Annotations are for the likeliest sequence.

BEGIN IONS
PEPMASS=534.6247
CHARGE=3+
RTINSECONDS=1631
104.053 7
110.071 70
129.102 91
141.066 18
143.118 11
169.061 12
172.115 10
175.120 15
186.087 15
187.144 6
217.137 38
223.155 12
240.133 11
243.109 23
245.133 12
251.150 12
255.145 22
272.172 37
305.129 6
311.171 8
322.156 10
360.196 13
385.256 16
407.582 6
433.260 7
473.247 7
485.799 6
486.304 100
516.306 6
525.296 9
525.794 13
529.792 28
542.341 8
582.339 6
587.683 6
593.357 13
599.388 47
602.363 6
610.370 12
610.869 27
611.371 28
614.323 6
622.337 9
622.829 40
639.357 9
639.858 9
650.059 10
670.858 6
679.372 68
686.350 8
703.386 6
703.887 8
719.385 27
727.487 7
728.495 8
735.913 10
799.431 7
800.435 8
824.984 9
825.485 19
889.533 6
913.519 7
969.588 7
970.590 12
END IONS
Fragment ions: 175.120 y1 +R, 473.247 y8++, 529.792 y9++ +L, 622.829 y10++ +W, 679.372 y11++ +L, 735.913 y12++ +I, 245.133 b2 +MI, 614.323 y10-NH3++, 670.858 y11-NH3++, 217.137 a2, 104.053 immonium M
Best match: MILWLEENGKGRR 0.99
Molecular formula: C70H116N22O19S | Theoretical neutral mass: 1600.8508 Da | Mass error: +0.9 ppm | Share of listed intensity explained: 21% | Bond coverage: 6 of 12 | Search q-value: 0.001 | Source protein: Leucine--tRNA ligase (leuS, B2UM29) | Location: 432-444 | Species: Akkermansia muciniphila
Another precursor seems to contribute: ANGLKSDLIHINQKLTIPR [z=4] - 186.087 b2, 243.109 b3, 272.172 y2, 385.256 y3, 486.304 y4, 599.388 y5, 686.350 b7, 727.487 y6, 799.431 b8, 969.588 y8

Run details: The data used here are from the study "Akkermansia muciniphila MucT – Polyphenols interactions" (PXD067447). The sample analysed here came from Akkermansia muciniphila ATCC BAA-835. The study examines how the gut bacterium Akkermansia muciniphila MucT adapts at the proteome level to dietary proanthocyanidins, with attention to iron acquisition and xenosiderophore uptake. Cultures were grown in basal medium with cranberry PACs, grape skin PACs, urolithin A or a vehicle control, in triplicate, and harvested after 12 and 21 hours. Conditions of this sample: strain: MucT (ATCC BAA-835); material: cells; medium: basal medium; treatment: vehicle control; time: 21 h. The digesting enzyme was trypsin. Acquisition details: instrument Orbitrap Exploris 480, fragmentation HCD.